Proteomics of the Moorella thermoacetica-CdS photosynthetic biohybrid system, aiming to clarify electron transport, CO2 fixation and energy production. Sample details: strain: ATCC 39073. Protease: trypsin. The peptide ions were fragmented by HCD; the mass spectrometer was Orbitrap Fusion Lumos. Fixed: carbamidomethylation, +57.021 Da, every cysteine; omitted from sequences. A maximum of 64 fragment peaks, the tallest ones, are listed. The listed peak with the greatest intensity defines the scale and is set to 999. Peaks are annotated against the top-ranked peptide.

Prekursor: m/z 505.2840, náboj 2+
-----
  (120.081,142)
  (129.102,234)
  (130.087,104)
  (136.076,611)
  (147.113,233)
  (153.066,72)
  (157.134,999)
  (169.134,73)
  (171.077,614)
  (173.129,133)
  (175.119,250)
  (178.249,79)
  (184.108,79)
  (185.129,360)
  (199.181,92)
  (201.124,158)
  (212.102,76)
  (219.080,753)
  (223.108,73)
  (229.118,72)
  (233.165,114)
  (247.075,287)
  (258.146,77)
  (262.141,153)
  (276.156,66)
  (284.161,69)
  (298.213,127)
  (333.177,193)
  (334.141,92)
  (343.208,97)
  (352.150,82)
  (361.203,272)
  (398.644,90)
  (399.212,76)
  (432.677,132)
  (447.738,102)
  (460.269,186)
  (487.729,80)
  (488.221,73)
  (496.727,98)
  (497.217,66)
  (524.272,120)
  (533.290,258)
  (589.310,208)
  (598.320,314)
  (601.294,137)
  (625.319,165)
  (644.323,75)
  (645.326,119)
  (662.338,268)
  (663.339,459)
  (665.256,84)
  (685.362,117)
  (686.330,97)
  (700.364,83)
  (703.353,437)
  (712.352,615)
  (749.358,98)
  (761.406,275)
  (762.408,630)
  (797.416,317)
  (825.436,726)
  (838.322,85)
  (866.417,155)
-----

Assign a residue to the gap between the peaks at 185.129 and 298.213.
Gap: 113.084 | Match: leucine or isoleucine (L/I) | Residue mass: 113.084

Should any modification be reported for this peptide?
None.

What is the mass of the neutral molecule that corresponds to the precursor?
The expression (m/z − 1.00728) × 2 evaluates to 1008.553 Da.

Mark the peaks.
* 147.113 = y1
* 262.141 = y2
* 524.272 = y4
* 625.319 = y5
* 712.352 = y6
* 825.436 = y7
* 185.129 = b2
* 298.213 = b3
* 129.102 = y1-18
* 130.087 = y1-17
* 157.134 = a2
* 334.141 = internal STY-18
* 352.150 = internal STY
* 136.076 = imm. Y

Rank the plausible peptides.
AIISTYVDK
Reliability: 99%
Also possible: nothing close
Probably co-isolated: DMVESLGEK [z=2] - b2 247.075, y2 276.156, y3 333.177, y5 533.290, y6 662.338, y7 761.406